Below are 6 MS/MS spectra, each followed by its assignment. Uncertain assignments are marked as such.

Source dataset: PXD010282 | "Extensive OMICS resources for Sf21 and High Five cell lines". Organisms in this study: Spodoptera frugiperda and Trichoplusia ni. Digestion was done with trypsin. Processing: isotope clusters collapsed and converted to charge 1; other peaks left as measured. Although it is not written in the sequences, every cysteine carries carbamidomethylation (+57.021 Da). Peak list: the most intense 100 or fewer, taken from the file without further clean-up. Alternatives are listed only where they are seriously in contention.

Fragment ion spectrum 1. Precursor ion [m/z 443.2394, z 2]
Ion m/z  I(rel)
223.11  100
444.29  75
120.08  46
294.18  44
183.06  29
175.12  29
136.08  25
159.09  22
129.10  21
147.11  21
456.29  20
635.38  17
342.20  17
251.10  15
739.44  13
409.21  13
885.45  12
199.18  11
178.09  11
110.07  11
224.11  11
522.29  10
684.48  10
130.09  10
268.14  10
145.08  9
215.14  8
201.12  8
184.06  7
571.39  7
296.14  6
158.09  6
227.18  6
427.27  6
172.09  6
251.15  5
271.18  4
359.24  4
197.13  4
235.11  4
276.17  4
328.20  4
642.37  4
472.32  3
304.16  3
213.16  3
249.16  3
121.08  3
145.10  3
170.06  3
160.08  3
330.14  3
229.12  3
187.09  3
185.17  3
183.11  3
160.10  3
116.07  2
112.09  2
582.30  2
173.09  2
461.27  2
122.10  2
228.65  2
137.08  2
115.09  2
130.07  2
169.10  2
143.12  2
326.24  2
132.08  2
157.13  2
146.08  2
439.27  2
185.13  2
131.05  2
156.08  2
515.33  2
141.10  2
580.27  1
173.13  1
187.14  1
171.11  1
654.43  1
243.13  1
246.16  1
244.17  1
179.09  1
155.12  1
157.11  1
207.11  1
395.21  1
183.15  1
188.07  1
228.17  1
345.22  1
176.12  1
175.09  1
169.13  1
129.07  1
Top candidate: SYLLDFK
Confidence: more likely than not
Measured neutral mass: 884.464 Da
Annotated peaks: 120.08 -> imm F; 121.08 -> imm F iso1; 129.10 -> y(1)-H2O; 130.09 -> y(1)-NH3; 136.08 -> imm Y; 137.08 -> imm Y iso1; 147.11 -> y(1); 199.18 -> internal LL-CO; 223.11 -> a(2); 224.11 -> a(2) iso1; 227.18 -> internal LL; 251.10 -> b(2); 276.17 -> y(2)-H2O; 294.18 -> y(2); 342.20 -> internal LLD; 409.21 -> y(3); 522.29 -> y(4); 635.38 -> y(5)

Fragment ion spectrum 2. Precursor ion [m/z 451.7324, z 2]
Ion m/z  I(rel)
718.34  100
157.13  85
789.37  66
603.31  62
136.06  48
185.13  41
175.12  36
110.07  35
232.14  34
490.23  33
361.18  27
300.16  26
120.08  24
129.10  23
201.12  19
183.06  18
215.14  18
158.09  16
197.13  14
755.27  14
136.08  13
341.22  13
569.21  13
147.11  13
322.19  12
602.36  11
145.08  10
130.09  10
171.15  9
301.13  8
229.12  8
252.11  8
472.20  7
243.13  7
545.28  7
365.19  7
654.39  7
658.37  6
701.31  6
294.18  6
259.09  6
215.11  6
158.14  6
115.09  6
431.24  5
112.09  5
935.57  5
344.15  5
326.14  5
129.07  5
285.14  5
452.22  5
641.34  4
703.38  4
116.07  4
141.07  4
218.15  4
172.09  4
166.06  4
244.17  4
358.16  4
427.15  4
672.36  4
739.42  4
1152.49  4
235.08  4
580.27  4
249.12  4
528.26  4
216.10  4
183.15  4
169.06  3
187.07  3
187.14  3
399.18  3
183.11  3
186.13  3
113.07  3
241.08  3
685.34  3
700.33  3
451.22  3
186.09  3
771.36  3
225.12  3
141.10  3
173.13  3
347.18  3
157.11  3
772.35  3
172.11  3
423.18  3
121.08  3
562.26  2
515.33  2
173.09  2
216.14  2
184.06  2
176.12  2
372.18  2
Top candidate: LADLEEGR
Confidence: almost certain
Mods: none | Elemental formula: C37H63N11O15 | Calculated monoisotopic mass: 901.4505 Da | Precursor mass error: -0.3 ppm | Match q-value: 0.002 | Measured neutral mass: 901.450 Da | Order not shown by the fragments: none
Annotated peaks: 112.09 -> imm R-NH3; 157.11 -> y(1)-H2O; 157.13 -> a(2); 158.09 -> y(1)-NH3; 158.14 -> a(2) iso1; 175.12 -> y(1); 176.12 -> y(1) iso1; 185.13 -> b(2); 186.13 -> b(2) iso1; 187.07 -> internal AD; 201.12 -> internal DL-CO; 215.11 -> y(2)-NH3; 215.14 -> internal LE-CO; 216.14 -> internal LE-CO iso1; 225.12 -> internal LE-H2O; 229.12 -> internal DL; 232.14 -> y(2); 241.08 -> internal EE-H2O; 243.13 -> internal LE; 259.09 -> internal EE; 300.16 -> b(3); 344.15 -> y(3)-NH3; 358.16 -> internal DLE; 361.18 -> y(3); 372.18 -> internal LEE; 490.23 -> y(4); 603.31 -> y(5); 700.33 -> y(6)-H2O; 701.31 -> y(6)-NH3; 718.34 -> y(6); 771.36 -> y(7)-H2O; 772.35 -> y(7)-NH3; 789.37 -> y(7)

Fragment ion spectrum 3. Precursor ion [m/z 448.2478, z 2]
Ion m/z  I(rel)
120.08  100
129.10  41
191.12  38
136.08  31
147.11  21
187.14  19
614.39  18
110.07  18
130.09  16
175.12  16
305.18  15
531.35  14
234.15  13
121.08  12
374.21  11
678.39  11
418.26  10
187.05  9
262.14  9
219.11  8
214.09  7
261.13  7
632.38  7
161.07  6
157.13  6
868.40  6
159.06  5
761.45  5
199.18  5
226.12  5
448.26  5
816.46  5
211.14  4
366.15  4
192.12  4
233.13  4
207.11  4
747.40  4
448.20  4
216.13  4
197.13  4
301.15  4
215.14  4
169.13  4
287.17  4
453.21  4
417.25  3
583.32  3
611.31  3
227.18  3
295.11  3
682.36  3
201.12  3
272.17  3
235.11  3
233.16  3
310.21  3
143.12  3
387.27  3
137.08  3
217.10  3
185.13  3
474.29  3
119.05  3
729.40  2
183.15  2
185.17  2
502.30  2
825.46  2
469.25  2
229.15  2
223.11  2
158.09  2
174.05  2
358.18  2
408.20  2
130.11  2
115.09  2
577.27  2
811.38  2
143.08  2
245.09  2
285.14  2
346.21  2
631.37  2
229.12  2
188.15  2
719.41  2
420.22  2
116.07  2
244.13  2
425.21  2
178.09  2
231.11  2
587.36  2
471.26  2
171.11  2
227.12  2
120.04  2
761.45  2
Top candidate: unknown
Measured neutral mass: 894.481 Da

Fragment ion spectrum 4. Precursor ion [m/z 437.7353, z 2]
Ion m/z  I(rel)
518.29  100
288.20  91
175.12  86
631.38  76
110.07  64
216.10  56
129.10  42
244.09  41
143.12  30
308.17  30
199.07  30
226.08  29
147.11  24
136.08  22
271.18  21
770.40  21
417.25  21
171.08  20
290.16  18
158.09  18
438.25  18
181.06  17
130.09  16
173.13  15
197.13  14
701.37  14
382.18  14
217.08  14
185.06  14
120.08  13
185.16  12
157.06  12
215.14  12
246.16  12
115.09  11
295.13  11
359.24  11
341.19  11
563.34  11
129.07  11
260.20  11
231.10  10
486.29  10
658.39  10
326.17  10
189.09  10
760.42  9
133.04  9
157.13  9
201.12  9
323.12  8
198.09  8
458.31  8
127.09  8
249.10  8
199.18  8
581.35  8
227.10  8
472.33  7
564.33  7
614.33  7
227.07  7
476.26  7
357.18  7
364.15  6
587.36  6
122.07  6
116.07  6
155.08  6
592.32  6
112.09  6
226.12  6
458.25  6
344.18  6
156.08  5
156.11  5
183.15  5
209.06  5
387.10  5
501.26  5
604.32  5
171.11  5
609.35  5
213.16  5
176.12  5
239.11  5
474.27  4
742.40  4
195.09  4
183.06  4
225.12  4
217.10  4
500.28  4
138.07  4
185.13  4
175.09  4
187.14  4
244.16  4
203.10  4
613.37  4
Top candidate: NEITELR
Confidence: highly likely
Mods: none | Elemental formula: C36H63N11O14 | Calculated monoisotopic mass: 873.4556 Da | Precursor mass error: +0.5 ppm | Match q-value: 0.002 | Measured neutral mass: 873.456 Da | Order not shown by the fragments: none
Annotated peaks: 112.09 -> imm R-NH3; 158.09 -> y(1)-NH3; 175.12 -> y(1); 176.12 -> y(1) iso1; 216.10 -> a(2); 217.10 -> a(2) iso1; 226.08 -> b(2)-H2O; 227.07 -> b(2)-NH3; 244.09 -> b(2); 271.18 -> y(2)-NH3; 288.20 -> y(2); 326.17 -> internal EIT-H2O; 344.18 -> internal EIT; 357.18 -> b(3); 417.25 -> y(3); 500.28 -> y(4)-H2O; 501.26 -> y(4)-NH3; 518.29 -> y(4); 631.38 -> y(5); 742.40 -> y(6)-H2O; 760.42 -> y(6)

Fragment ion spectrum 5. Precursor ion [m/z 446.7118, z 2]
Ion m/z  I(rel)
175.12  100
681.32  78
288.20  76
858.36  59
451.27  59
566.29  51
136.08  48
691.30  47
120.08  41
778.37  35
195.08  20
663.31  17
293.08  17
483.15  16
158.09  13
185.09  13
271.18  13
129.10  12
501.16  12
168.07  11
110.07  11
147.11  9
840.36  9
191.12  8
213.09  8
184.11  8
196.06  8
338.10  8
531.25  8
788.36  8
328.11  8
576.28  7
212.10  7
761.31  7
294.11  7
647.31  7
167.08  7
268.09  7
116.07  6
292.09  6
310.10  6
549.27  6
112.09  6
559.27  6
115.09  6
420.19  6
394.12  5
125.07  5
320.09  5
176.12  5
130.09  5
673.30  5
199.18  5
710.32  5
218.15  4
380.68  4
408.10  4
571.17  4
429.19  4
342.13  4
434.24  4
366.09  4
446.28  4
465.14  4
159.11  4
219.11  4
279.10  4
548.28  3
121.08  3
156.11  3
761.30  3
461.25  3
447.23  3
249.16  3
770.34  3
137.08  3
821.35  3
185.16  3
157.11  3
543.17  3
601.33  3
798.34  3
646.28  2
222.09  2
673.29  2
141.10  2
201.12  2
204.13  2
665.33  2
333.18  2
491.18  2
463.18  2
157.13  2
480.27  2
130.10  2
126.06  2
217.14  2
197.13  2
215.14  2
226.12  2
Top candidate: NPDDYLR
Confidence: almost certain
Mods: none | Elemental formula: C38H57N11O14 | Calculated monoisotopic mass: 891.4086 Da | Precursor mass error: +0.4 ppm | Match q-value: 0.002 | Measured neutral mass: 891.409 Da | Order not shown by the fragments: none
Annotated peaks: 112.09 -> imm R-NH3; 136.08 -> imm Y; 137.08 -> imm Y iso1; 157.11 -> y(1)-H2O; 158.09 -> y(1)-NH3; 175.12 -> y(1); 176.12 -> y(1) iso1; 184.11 -> a(2); 185.09 -> internal PD-CO; 195.08 -> b(2)-NH3; 212.10 -> b(2); 213.09 -> internal PD; 271.18 -> y(2)-NH3; 279.10 -> internal DY; 288.20 -> y(2); 310.10 -> b(3)-NH3; 328.11 -> internal PDD; 380.68 -> y(6)-H2O++; 394.12 -> internal DDY; 434.24 -> y(3)-NH3; 451.27 -> y(3); 491.18 -> internal PDDY; 548.28 -> y(4)-H2O; 549.27 -> y(4)-NH3; 566.29 -> y(4); 663.31 -> y(5)-H2O; 681.32 -> y(5); 778.37 -> y(6)

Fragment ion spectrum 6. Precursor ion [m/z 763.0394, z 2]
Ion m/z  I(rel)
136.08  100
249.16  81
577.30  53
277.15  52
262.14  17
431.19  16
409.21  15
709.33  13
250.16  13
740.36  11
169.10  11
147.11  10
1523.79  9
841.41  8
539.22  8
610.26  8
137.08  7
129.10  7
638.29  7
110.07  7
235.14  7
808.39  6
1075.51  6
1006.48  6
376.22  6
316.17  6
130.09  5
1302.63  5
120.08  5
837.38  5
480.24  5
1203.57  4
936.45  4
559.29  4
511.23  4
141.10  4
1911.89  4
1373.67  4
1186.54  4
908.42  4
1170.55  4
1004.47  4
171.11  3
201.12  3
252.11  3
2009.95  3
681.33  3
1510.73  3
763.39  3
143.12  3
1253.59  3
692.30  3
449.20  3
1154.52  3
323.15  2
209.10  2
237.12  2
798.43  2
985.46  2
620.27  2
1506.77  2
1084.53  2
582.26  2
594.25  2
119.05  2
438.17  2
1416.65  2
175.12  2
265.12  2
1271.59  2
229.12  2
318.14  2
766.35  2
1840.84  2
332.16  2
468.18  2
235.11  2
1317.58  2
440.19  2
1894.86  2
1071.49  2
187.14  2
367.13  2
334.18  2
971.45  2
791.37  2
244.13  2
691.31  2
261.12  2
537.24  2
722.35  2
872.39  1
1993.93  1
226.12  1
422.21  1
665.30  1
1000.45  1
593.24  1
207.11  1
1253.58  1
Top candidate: no peptide assigned
Measured neutral mass: 1524.064 Da